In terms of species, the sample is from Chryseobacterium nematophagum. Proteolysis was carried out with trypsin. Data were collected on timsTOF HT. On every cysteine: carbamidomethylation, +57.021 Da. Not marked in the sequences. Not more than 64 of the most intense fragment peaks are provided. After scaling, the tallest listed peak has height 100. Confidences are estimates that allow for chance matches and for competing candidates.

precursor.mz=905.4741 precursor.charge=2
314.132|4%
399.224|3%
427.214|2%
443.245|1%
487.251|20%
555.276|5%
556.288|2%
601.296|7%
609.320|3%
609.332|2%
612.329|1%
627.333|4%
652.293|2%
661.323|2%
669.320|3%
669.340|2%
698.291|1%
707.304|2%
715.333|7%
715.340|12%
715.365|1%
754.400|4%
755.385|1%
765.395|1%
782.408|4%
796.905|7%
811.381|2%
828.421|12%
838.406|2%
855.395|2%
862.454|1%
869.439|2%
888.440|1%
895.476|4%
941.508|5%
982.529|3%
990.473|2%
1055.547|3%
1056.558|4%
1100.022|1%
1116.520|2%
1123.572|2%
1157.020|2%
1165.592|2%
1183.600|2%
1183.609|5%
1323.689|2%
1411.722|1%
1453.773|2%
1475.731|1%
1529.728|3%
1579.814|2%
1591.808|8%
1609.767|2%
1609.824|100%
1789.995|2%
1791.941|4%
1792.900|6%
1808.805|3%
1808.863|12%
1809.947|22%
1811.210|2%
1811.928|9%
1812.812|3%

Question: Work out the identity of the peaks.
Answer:
- 399.224: b4
- 487.251: y4
- 555.276: internal PTDLQ
- 601.296: y5
- 609.320: b6-18
- 627.333: b6
- 669.320: internal PTDLQN
- 715.340: y6
- 755.385: b7
- 796.905: y14-17(2+)
- 828.421: y7
- 869.439: b8
- 941.508: y8
- 982.529: b9
- 1055.547: y9
- 1056.558: y9 iso1
- 1165.592: y10-18
- 1183.609: y10
- 1323.689: b12
- 1411.722: y12
- 1591.808: y14-18
- 1609.824: y14
- 1809.947: p

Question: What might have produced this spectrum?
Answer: SLPTDLQNLINNPENK
Match probability: 99%

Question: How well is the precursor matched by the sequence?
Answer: Computed m/z 905.4707, giving +3.8 ppm error.

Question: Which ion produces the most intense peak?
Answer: The ion y14 accounts for m/z 1609.824: the last 14 residues (PTDLQNLINNPENK), charge 1+.

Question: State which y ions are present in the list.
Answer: y4, y5, y6, y7, y8, y9, y10, y12 and y14.